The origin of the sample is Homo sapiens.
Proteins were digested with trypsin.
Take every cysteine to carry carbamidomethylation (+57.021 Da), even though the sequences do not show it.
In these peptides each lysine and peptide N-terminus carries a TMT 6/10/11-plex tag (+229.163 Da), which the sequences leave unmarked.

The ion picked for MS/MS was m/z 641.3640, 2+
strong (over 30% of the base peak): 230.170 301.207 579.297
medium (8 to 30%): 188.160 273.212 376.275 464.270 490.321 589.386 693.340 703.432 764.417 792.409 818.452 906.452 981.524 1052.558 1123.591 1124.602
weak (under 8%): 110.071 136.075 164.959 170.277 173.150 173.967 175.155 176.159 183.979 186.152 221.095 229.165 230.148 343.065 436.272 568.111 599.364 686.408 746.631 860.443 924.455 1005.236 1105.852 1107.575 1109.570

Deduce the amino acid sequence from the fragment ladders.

The uncharged mass of the precursor at m/z 641.3640 (2+) is 1280.713 Da.

Here is the y series, read from the C-terminus and starting from water plus a proton (19.018):
y1 376.275: +357.257 = K(+229.16)
y2 490.321: +114.046 = N
y3 589.386: +99.065 = V
y4 703.432: +114.046 = N
y5 818.452: +115.020 = D
y6 981.524: +163.072 = Y
Final y -> MH+: 300.20 = A with the terminal +229.16

b ladder, read from the N-terminal end, beginning with a proton (1.007):
b1 301.207: +300.200 = A with the terminal +229.16
b2 464.270: +163.063 = Y
b3 579.297: +115.027 = D
b4 693.340: +114.043 = N
b5 792.409: +99.069 = V
b6 906.452: +114.043 = N
From: last b ion; to: whole peptide (MH+ - H2O); difference: 357.26 = K(+229.16)

AYDNVNK, calculated mass 1280.713 Da, is the peptide that was matched.

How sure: secure
Interpreted peaks:
376.275: y1
490.321: y2
589.386: y3
703.432: y4
818.452: y5
981.524: y6
301.207: b1
464.270: b2
579.297: b3
693.340: b4
792.409: b5
906.452: b6
686.408: y4-NH3
273.212: a1
436.272: a2
764.417: a5
136.075: imm Y
230.170: whole tag